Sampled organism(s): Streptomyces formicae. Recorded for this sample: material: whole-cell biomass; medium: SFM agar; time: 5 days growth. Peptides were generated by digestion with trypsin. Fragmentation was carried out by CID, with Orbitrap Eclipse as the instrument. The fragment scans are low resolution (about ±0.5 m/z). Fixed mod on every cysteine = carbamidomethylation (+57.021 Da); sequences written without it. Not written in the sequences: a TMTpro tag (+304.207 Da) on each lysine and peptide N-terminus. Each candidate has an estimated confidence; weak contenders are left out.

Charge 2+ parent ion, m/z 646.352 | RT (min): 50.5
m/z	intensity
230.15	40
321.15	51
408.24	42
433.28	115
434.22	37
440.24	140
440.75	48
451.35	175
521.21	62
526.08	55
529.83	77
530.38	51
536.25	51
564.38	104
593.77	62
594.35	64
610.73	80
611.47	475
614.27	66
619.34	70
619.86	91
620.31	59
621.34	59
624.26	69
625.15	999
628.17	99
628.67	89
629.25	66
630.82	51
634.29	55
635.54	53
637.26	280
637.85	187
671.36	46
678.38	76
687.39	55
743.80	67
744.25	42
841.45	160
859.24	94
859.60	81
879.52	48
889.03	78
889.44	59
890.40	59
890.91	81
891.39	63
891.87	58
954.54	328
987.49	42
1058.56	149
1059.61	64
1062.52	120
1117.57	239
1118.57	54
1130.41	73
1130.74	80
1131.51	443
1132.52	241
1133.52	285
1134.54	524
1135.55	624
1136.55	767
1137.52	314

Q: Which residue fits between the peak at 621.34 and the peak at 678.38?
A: A gap of 57.04 fits glycine (G), residue mass 57.02.

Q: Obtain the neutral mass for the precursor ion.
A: Subtract 1.00728 from the m/z and multiply the result by 2: 1290.689 Da.

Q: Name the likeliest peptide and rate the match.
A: QSTGYLYR
Confidence: confident
Could also be: n/a

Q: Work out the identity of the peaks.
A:
b6+ 954.54
parent-H2O++ 637.26
b7+ 1117.57
y3+ 451.35
b5+ 841.45
b1+ 433.28
y7+ 859.60
b4+ 678.38
y4+ 614.27
b3+ 621.34
b7+ isotope 1118.57
y2-NH3+ 321.15
y5+ 671.36

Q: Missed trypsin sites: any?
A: Count: 0.

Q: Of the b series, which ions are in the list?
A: b1, b3, b4, b5, b6 and b7.